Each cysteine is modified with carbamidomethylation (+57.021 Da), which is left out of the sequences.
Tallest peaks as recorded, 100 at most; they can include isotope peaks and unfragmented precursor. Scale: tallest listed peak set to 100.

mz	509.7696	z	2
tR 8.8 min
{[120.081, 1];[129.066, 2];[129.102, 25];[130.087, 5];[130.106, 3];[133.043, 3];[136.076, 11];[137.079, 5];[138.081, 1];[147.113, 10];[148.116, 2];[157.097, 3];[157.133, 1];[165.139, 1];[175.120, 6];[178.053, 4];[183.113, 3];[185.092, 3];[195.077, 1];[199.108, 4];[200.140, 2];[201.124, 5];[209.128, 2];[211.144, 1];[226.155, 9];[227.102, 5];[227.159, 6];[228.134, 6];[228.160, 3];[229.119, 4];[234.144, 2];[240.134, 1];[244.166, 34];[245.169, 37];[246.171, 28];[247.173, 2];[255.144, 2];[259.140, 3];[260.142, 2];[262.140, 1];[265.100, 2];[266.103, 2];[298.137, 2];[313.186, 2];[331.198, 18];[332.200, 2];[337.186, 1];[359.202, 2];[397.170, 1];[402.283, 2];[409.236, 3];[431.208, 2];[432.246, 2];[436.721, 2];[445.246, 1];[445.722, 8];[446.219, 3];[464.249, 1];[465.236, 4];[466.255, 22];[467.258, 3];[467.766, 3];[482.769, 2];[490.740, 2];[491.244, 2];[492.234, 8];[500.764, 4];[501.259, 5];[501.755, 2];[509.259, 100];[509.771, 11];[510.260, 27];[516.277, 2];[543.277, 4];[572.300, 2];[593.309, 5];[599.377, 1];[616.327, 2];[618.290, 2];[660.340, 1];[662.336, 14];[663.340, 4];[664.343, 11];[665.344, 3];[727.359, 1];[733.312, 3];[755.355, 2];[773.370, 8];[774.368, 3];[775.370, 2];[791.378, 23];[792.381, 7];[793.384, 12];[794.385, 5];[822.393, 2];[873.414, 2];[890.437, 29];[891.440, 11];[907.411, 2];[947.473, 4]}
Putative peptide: KPEASFSPR, probability 99%
Modifications: none; Elemental formula: C45H71N13O14; Calculated mass: 1017.5243 Da; Error: +0.3 ppm; Intensity explained: 20%; Peptide ends: one end was not made by the enzyme
Fragment matches:
  890.437 y8
  793.384 y7
  891.440 y8 isotope
  664.343 y6
  509.771 parent²⁺
  226.155 b2
  445.722 y8²⁺
  175.120 y1
  593.309 y5
  501.259 parent-NH3²⁺
  794.385 y7 isotope
  500.764 parent-H2O²⁺
  665.344 y6 isotope
  255.144 y2-NH3
  436.721 y8-H2O²⁺
  359.202 y3
  209.128 b2-NH3
  298.137 internal PEA
  873.414 y8-NH3
  337.186 b3-H2O
  120.081 imm F
  660.340 b6

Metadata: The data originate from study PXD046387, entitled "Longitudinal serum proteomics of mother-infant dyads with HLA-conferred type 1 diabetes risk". Biological source: Homo sapiens. Conditions of this sample: material: serum; clinical group: HLA-conferred type 1 diabetes risk; time: time of delivery. Digested with trypsin. Spectra were recorded on Q Exactive HF using HCD fragmentation.